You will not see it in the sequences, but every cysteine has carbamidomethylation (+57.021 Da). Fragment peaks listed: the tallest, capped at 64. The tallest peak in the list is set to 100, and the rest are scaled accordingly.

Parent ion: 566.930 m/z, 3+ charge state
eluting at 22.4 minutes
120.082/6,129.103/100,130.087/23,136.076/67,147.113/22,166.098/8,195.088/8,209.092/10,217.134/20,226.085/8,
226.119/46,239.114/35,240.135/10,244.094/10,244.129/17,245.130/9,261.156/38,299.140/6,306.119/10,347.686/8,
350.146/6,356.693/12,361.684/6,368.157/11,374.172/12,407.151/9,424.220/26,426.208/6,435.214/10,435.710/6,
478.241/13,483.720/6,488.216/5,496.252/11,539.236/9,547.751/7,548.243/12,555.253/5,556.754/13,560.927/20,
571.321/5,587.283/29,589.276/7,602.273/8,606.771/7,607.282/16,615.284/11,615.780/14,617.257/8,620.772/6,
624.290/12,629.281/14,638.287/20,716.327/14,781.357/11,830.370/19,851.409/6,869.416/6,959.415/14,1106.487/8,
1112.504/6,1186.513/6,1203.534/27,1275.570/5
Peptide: HTEKPFENEYYNK
Reliability: confident, 99%
Modified residues: none
Calculated monoisotopic mass: 1697.7686 Da
Explained intensity: 76%
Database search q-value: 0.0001
Protein's organism: Helicobacter pylori
Precursor neutral mass: 1697.768 Da
Order not shown by the fragments: none
Annotated peaks: {"F immonium": 120.08, "y1-H2O": 129.10, "y1-NH3": 130.09, "Y immonium": 136.08, "y1": 147.11, "internal PF-CO": 217.13, "internal EN-H2O": 226.09, "b2": 239.11, "internal EN": 244.09, "y2-NH3": 244.13, "internal PF": 245.13, "y2": 261.16, "b3-H2O": 350.15, "b6-H2O 2+": 361.68, "b3": 368.16, "internal PFE": 374.17, "y3": 424.22, "b7-H2O 2+": 426.21, "b7 2+": 435.21, "b4-H2O": 478.24, "b8-NH3 2+": 483.72, "internal PFEN": 488.22, "b4": 496.25, "b9-H2O 2+": 547.75, "b9-NH3 2+": 548.24, "b9 2+": 556.75, "precursor-H2O 3+": 560.93, "y4": 587.28, "y9 2+": 602.27, "internal PFENE": 617.26, "b10-H2O 2+": 629.28, "b10 2+": 638.29, "y5": 716.33, "y12 2+": 781.36, "y6": 830.37, "b7-H2O": 851.41, "b7": 869.42, "y7": 959.42, "y8": 1106.49, "b9": 1112.50, "y9-NH3": 1186.51, "y9": 1203.53, "b10": 1275.57}

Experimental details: Digestion enzyme: trypsin.